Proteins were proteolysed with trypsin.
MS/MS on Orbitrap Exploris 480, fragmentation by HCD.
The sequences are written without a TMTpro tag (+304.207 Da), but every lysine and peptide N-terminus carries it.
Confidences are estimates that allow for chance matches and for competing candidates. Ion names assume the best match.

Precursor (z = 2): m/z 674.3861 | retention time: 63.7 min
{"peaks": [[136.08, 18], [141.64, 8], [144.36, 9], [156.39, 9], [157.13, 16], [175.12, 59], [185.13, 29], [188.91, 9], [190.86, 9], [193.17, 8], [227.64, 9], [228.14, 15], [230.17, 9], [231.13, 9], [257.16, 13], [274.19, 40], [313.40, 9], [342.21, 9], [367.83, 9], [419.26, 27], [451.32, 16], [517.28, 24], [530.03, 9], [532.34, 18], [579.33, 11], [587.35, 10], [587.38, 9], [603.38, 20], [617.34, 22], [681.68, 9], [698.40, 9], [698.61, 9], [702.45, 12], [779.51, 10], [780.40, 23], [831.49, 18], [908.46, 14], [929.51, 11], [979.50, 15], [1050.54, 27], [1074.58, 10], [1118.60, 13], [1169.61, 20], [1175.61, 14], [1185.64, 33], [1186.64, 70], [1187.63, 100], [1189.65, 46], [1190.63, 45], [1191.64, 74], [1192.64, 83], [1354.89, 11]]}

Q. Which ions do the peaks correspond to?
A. 175.12 y1, 274.19 y2, 419.26 b1, 517.28 y4, 603.38 b3, 532.34 b2, 831.49 b5, 257.16 y2-NH3, 702.45 b4, 929.51 y8, 1074.58 b7

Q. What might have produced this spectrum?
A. NIAVENEVR 99%

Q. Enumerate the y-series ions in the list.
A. y1, y2, y4 and y8.